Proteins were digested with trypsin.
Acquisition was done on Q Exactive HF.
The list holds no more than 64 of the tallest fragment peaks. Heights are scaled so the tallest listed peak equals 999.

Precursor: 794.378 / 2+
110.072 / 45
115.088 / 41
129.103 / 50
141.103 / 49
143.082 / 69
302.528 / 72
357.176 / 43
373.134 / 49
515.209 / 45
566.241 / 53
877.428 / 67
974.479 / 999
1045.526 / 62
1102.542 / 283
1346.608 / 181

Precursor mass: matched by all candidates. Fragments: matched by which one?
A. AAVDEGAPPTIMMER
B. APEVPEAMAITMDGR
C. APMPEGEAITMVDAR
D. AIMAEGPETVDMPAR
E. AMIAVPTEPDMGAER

A

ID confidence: secure, 99%
Peak labels: 566.241: y4, 877.428: y7 +PTI, 974.479: y8 +P, 1045.526: y9 +A, 1102.542: y10 +G, 1346.608: y12 +DE, 143.082: b2 +AA, 357.176: b4 +VD, 115.088: a2, 373.134: DEGA internal